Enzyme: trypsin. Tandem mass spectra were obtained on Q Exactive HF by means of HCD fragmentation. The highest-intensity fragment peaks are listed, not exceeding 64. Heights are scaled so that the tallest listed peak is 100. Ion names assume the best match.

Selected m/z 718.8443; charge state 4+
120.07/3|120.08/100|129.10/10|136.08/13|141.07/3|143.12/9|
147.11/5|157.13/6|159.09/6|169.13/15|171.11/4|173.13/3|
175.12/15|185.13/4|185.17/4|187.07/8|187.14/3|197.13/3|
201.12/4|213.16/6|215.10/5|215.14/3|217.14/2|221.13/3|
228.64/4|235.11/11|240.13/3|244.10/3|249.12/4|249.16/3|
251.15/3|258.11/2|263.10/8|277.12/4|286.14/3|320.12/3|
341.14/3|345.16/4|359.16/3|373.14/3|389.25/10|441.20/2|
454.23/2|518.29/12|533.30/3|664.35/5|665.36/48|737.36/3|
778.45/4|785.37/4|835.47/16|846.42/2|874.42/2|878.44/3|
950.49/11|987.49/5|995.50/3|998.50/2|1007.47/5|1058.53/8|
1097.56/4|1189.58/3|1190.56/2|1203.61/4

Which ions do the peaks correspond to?
- 120.08: immonium F
- 143.12: internal GI-CO
- 157.13: internal LA-CO
- 171.11: internal GI
- 175.12: y1
- 185.13: internal LA
- 187.07: b2
- 187.14: internal TI-CO
- 197.13: internal TI-H2O
- 215.10: internal VD
- 215.14: internal TI
- 235.11: internal DF-CO
- 249.12: internal FE-CO
- 251.15: internal IH
- 258.11: b3
- 263.10: internal DF
- 277.12: internal FE
- 286.14: internal GEV
- 320.12: internal FDG
- 341.14: b4-H2O
- 359.16: b4
- 373.14: internal GEGE
- 389.25: y3
- 454.23: b5-H2O
- 518.29: y4
- 665.36: y5
- 737.36: b7
- 778.45: y6
- 835.47: y7
- 846.42: a8
- 874.42: b8
- 950.49: y8
- 987.49: b9
- 1058.53: b10
- 1097.56: y9
- 1189.58: b11

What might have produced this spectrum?
#1 ADATIHQHLAMGEGEVDFDGIFETLR (99%)

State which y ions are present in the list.
y1, y3, y4, y5, y6, y7, y8 and y9.

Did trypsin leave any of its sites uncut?
Count: 0.

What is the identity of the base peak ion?
The annotation at m/z 120.08 is immonium F, which stands for the immonium ion of phenylalanine.